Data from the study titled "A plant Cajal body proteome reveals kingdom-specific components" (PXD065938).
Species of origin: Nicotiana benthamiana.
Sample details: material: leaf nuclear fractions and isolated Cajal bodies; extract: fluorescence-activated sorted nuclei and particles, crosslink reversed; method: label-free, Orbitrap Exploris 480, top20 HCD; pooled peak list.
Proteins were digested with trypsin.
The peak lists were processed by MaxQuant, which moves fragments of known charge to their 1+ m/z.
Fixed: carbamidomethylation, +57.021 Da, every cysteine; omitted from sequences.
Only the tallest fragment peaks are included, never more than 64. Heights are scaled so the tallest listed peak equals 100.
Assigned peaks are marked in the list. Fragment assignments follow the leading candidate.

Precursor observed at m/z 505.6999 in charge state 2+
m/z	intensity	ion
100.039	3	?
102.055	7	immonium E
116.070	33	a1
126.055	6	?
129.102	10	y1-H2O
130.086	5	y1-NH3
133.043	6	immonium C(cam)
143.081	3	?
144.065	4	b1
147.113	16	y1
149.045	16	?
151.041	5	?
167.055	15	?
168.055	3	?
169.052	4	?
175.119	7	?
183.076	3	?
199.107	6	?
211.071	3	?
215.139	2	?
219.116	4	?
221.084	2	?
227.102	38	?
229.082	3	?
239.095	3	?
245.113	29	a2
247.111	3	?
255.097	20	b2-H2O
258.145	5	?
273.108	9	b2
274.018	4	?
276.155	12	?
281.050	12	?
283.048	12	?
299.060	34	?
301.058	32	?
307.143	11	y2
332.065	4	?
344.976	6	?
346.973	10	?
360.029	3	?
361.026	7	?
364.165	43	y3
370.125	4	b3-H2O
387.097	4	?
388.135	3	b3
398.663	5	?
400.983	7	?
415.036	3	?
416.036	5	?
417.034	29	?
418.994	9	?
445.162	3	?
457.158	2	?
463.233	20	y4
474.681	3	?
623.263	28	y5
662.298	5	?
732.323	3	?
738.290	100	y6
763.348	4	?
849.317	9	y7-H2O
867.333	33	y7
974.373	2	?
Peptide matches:
  [Acetyl]-TEDCVGCK 0.85
  other 0.15
PTMs: acetylation on the N-terminus
Molecular formula: C38H63N11O17S2
Intensity explained: 53%
Bonds covered: 7 of 7
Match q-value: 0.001
From protein: Photosystem I iron-sulfur center (psaC, Q3C1Q3)
Residues: 45-52
Order not fixed by the main ion series: none